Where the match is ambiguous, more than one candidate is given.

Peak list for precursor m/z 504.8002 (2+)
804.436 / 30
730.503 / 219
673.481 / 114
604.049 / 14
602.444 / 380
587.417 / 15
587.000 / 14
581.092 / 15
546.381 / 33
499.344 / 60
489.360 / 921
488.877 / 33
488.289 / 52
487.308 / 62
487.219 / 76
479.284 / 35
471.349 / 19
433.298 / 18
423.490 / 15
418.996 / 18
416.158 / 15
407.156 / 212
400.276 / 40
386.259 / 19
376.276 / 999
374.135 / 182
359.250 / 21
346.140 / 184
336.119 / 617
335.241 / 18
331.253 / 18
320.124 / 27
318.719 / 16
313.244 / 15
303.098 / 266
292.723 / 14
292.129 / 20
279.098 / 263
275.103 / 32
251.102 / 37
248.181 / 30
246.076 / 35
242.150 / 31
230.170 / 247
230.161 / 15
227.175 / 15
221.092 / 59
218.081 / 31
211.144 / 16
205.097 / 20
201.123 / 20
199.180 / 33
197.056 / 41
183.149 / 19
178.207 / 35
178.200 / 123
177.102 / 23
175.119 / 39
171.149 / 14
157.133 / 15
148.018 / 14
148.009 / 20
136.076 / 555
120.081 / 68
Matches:
1. YAGDIIK[+229.1629]: 0.85
2. another sequence or form: 0.15
Modifications: a TMT 6/10/11-plex tag on K7
Molecular formula: C44[13C]4H78N9[15N]O13
Error: +0.4 ppm
Share of listed intensity explained: 51%
Bond coverage: 4 of 6
Protein match: Probable ATP-dependent RNA helicase DDX46 (Ddx46, Q569Z5)
Location: 730-736
Organism: Mus musculus
Measured neutral mass: 1007.586 Da
Peak identities:
136.076: Y immonium
199.180: internal II-CO
227.175: internal II
230.170: cleaved tag
292.129: b3
359.250: y1-NH3
376.276: y1
407.156: b4
471.349: y2-H2O
489.360: y2
602.444: y3

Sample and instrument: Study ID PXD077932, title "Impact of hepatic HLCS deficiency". In terms of species, the sample is from Mus musculus. enzyme=trypsin. Acquisition details: instrument Orbitrap Fusion Lumos, fragmentation HCD.